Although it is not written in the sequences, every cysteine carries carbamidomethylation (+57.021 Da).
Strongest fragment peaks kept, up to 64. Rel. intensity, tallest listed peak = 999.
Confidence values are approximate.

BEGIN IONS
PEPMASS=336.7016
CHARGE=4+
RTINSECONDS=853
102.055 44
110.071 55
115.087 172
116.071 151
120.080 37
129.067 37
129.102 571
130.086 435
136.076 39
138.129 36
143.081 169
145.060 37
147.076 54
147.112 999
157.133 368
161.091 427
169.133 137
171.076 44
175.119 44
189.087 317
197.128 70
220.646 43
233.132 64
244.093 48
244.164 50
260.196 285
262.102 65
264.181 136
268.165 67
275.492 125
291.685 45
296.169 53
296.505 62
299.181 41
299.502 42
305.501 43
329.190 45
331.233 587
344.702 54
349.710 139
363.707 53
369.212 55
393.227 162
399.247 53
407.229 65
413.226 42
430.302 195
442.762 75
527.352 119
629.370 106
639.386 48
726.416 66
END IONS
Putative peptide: TSSGKKEVPVAIK
Confidence: 99%
Formula: C59H106N16O19; Monoisotopic mass: 1342.7820 Da; Bond coverage: 6 of 12; Protein match: Ephrin type-A receptor 2 (EPHA2, P29317); Position in protein: 634-646; Protein's organism: Homo sapiens; Observed mass: 1342.777 Da; Order not fixed by the main ion series: T1-S2, S3-V8
Peak annotations: 102.055 = Imm-E, 129.102 = y1-H2O, 130.086 = y1-NH3, 145.060 = internal SG, 147.112 = y1, 161.091 = a2, 169.133 = internal VP-CO, 171.076 = b2-H2O, 189.087 = b2, 197.128 = internal VP, 260.196 = y2, 264.181 = y5^2, 268.165 = internal PVA, 305.501 = b9^3, 331.233 = y3, 430.302 = y4, 527.352 = y5

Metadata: Source organism: Homo sapiens. Conditions of this sample: strain: 5-8F nasopharyngeal carcinoma cell line; material: cell lysate; health: nasopharyngeal carcinoma; extract: anti-EphA2 co-immunoprecipitate, SDS-PAGE in-gel tryptic digest. The proteins underwent trypsin digestion. Acquisition details: instrument Q Exactive, fragmentation HCD.